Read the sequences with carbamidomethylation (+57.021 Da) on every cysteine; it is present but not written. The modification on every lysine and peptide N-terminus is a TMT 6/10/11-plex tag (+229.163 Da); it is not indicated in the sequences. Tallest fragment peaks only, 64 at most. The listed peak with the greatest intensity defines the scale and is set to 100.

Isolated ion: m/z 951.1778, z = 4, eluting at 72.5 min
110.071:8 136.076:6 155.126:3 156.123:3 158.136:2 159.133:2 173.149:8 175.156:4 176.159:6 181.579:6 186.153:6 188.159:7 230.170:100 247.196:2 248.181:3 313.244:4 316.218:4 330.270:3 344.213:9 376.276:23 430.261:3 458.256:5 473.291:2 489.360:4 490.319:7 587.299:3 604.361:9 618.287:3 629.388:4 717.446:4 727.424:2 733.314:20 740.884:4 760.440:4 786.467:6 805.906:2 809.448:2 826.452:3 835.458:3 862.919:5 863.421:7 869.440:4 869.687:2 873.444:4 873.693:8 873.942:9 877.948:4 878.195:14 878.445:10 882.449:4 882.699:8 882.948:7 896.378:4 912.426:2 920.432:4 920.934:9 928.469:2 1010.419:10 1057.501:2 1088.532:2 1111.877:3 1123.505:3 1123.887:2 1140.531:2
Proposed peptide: NNCDYNIKEDDES(+79.97)GSS(+79.97)NKS(+79.97)INNK
Est. probability: 40%
Competing matches: NNCDYNIKEDDESGS(+79.97)S(+79.97)NKS(+79.97)INNK (prob. 35%); NNCDYNIKEDDES(+79.97)GS(+79.97)SNKS(+79.97)INNK (prob. 25%)
Neutral mass: 3800.682 Da
Marked peaks for the leading candidate:
intact tag	230.17
y1	376.28
b4	733.31
b6	1010.42
b1	344.21
b11++ iso1	920.93
y3	604.36
y2	490.32
b10++ iso1	863.42
imm Y	136.08
y5-H3PO4	786.47
b2	458.26
b10++	862.92
b11++	920.43
y4	717.45
b5	896.38
a1	316.22
y7-H3PO4++	629.39
b8++	740.88
b7	1123.51
b3	618.29
a2	430.26
y2-NH3	473.29

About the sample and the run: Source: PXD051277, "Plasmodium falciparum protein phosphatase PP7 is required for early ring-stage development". The sample material stems from Plasmodium falciparum 3D7. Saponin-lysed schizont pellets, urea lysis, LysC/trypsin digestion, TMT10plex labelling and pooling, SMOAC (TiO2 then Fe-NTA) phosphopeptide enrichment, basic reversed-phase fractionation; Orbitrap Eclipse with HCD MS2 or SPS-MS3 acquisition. Sample conditions: strain: 3D7 DiCre PP7-HA:loxP; material: schizonts (saponin-lysed parasite pellet); medium: RPMI 1640 with Albumax II in human erythrocytes; extract: SMOAC phosphopeptide enrichment, basic reversed-phase fractionation; tmt channels: vehicle (DMSO) vs rapamycin-induced PP7 disruption, 5 each; fraction: fraction 4. The sample was digested using trypsin. Run on Orbitrap Eclipse, fragmented with HCD.